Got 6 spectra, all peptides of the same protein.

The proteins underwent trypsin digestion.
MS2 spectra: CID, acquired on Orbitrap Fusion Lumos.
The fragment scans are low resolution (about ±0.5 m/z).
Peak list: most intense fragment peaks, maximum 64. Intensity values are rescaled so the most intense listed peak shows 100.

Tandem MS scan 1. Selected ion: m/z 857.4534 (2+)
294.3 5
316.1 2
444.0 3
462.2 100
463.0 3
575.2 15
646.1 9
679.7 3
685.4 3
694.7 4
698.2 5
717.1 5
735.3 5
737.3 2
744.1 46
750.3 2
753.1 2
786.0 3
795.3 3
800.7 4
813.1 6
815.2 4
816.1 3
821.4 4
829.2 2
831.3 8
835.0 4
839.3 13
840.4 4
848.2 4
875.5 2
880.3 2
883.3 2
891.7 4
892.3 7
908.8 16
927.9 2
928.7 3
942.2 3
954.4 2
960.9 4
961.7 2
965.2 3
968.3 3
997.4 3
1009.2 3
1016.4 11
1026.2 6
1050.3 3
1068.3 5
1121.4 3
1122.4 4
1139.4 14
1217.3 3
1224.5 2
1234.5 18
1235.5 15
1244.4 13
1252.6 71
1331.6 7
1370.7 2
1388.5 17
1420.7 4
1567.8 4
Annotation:
y4: 462.2
b12: 1252.6
y14++: 744.1
b12-H2O: 1234.5
y13: 1388.5
y5: 575.2
b11: 1139.4
y11: 1244.4
y10: 1016.4
y6: 646.1
y8: 831.3
b10: 1068.3
b6: 698.2
y7: 717.1
b15: 1567.8
y13++: 694.7
b14: 1420.7
b11-NH3: 1122.4
y4-H2O: 444.0
b9: 997.4
b11-H2O: 1121.4
b10-H2O: 1050.3
y4 iso1: 463.0
a12: 1224.5
b7-H2O: 737.3
b8: 883.3
Call: LLVGSC(nem)GQNAALPAFK [firm, 99%]

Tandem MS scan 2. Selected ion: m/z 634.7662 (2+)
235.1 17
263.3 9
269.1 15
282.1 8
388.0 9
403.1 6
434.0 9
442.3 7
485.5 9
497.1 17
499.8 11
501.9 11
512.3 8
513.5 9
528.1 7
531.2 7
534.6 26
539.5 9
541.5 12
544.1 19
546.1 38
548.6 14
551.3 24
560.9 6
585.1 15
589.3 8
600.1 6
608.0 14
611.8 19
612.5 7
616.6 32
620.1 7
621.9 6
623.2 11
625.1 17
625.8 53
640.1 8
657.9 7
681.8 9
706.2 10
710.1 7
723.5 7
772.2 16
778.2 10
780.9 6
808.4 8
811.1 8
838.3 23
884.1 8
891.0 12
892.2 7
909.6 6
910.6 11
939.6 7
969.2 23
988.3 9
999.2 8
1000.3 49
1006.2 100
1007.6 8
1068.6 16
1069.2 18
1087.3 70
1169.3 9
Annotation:
y8: 1006.2
b9: 1087.3
parent-H2O++: 625.8
b8: 1000.3
b9++: 544.1
b9-H2O: 1069.2
a2: 235.1
y3: 497.1
b7: 772.2
y2: 269.1
y9++: 585.1
y6: 778.2
y9: 1169.3
y8-H2O: 988.3
a5: 600.1
Call: VYDLHGSC(nem)SY [firm, 99%]

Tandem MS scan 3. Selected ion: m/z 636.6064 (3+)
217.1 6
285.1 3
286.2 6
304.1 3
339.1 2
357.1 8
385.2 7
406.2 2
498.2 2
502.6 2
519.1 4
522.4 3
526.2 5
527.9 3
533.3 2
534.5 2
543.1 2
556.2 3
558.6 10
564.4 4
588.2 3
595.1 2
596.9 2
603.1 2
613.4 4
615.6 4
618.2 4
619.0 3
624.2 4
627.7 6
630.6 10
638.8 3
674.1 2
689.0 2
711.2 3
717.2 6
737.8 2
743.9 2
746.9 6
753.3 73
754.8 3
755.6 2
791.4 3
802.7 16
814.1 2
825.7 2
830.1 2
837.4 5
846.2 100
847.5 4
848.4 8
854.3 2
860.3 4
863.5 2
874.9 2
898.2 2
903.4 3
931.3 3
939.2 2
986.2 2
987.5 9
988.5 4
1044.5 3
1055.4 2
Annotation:
y13++: 846.2
y11++: 753.3
y12++: 802.7
y13-H2O+++: 558.6
b4-H2O: 385.2
b2: 217.1
b3: 304.1
y4: 543.1
Call: TDSVC(nem)PLQC(nem)PAHSHY [firm, 99%]

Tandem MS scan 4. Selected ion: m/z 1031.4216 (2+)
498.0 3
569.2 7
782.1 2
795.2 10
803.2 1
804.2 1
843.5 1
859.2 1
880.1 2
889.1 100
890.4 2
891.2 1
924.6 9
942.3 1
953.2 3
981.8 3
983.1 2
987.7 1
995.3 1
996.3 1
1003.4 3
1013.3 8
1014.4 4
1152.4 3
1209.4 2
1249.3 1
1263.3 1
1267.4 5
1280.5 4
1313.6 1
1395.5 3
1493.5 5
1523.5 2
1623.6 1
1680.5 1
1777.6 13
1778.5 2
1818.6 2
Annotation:
y13++: 889.1
y13: 1777.6
y6: 795.2
y14++: 924.6
y4: 569.2
b13: 1493.5
b11: 1267.4
y9: 1280.5
y15++: 953.2
y8: 1152.4
y16++: 981.8
y10: 1395.5
y13 iso1: 1778.5
b15: 1818.6
b11-H2O: 1249.3
Call: VGGAPGC(nem)DQC(nem)EPEPC(nem)PK [firm, 99%]

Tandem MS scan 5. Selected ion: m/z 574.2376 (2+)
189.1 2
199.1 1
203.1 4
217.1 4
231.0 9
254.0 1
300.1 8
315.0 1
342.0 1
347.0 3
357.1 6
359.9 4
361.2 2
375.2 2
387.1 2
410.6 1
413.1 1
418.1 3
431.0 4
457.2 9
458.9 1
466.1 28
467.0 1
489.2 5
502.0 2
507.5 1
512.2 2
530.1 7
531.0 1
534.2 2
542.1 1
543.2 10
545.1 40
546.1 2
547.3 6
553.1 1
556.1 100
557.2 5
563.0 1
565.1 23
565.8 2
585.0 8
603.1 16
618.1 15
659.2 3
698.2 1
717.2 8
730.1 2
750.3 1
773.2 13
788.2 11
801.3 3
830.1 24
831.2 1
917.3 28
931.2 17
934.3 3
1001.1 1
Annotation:
y5: 545.1
y8++: 466.1
y7: 830.1
parent-H2O++: 565.1
y8: 931.2
b5: 603.1
y6: 773.2
y8-H2O++: 457.2
b5-H2O: 585.0
b3-H2O: 300.1
b4-H2O: 357.1
y4-NH3: 431.0
b2: 217.1
a4: 347.0
y5 iso1: 546.1
y7 iso1: 831.2
Call: DTTGC(nem)PSGER [firm, 99%]

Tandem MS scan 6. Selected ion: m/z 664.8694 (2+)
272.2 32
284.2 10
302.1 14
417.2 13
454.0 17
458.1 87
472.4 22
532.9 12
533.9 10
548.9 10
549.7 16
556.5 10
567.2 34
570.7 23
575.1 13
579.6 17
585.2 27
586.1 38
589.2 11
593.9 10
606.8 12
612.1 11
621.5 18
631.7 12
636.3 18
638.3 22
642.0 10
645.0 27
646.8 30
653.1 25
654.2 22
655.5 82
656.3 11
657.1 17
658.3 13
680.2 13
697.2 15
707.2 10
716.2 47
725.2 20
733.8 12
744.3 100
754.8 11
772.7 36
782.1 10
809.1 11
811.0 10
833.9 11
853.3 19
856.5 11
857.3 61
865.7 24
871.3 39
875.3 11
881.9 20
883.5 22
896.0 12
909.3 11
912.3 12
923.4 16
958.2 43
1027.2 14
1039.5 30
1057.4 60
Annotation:
y6: 744.3
y3: 458.1
parent-H2O++: 655.5
y7: 857.3
b10: 1057.4
y8: 958.2
b9: 871.3
y4: 586.1
b6-H2O: 567.2
y2: 272.2
b10-H2O: 1039.5
b6: 585.2
b8-H2O: 725.2
b9-H2O: 853.3
y11++: 636.3
b5-H2O: 454.0
y10++: 579.6
y5: 657.1
Call: GLSLTLSAQWPR [firm, 99%]

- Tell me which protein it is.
  Mucin-2 (Fcgbp, E9Q9C6).